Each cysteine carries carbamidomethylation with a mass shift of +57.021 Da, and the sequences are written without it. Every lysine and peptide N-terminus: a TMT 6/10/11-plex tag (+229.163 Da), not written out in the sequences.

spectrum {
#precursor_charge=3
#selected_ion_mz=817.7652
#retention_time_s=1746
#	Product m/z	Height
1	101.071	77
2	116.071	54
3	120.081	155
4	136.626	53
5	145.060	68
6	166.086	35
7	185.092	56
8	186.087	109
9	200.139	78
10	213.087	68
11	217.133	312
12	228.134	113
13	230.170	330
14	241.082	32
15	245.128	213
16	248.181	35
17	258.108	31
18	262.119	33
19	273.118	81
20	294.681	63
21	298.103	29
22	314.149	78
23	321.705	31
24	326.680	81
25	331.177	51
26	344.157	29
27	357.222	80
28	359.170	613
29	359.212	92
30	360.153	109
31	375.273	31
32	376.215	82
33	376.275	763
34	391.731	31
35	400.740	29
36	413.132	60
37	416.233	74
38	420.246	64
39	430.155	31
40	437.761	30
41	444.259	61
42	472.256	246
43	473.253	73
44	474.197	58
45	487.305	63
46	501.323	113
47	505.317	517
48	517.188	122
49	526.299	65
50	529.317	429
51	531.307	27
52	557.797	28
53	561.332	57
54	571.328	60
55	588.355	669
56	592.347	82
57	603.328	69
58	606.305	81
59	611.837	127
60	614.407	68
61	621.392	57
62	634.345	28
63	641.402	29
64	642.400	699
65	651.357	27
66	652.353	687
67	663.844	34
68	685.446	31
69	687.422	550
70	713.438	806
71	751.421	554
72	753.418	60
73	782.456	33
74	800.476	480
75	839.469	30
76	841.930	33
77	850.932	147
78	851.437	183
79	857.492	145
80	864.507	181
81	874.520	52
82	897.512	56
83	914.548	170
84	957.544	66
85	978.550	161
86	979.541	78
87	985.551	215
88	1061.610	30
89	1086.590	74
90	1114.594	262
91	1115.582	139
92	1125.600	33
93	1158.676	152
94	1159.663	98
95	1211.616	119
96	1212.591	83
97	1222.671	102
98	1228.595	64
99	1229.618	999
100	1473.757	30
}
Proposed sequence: EGLLASGQEDPFNLVM(+15.99)EK [99%]
PTMs: oxidation on M16
Theoretical neutral mass: 2450.2769 Da
Error: -1.3 ppm
Bond coverage: 16 of 17
Neutral mass: 2450.274 Da
Residues the ladder does not order: P11-F12
Assigned peaks: 1229.618 -> b10 | 713.438 -> b5 | 376.275 -> y1 | 642.400 -> b4 | 652.353 -> y3 | 588.355 -> y3-CH4SO | 359.170 -> int PFN | 751.421 -> y4 | 687.422 -> y4-CH4SO | 505.317 -> y2 | 800.476 -> b6 | 529.317 -> b3 | 230.170 -> whole tag | 217.133 -> int PF-CO | 1114.594 -> b9 | 472.256 -> int PFNL | 985.551 -> b8 | 245.128 -> int PF | 864.507 -> y5 | 914.548 -> y6-CH4SO | 978.550 -> y6 | 120.081 -> immonium F | 1158.676 -> y8-CH4SO | 857.492 -> b7 | 611.837 -> y8(2+) | 1211.616 -> b10-H2O | 228.134 -> int NL | 501.323 -> a3 | 186.087 -> int GQ | 360.153 -> int DPF | 1222.671 -> y8 | 359.212 -> b1 | 1212.591 -> b10-NH3 | 376.215 -> y4(2+) | 273.118 -> int SGQ | 326.680 -> y3(2+) | 200.139 -> int NL-CO | 101.071 -> immonium Q | 1086.590 -> a9 | 416.233 -> b2 | 603.328 -> y8-NH3(2+) | 614.407 -> a4 | 145.060 -> int SG | 213.087 -> int DP | 294.681 -> y3-CH4SO(2+) | 487.305 -> y2-H2O | 474.197 -> int DPFN | 185.092 -> int DP-CO | 782.456 -> b6-H2O | 262.119 -> int FN | 430.155 -> int GQED | 685.446 -> a5 | 258.108 -> int QE | 1061.610 -> y7-CH4SO | 344.157 -> int ASGQ | 634.345 -> y3-H2O

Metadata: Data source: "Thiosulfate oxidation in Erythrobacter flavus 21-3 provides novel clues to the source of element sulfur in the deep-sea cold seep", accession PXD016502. In terms of species, the sample is from Qipengyuania flava. Sample details: strain: 21-3; genome: CP032228; material: cells; genotype: wild type; medium: 2216E marine broth in artificial seawater. The enzyme used for digestion was trypsin. Spectra were recorded on Q Exactive Plus using HCD fragmentation.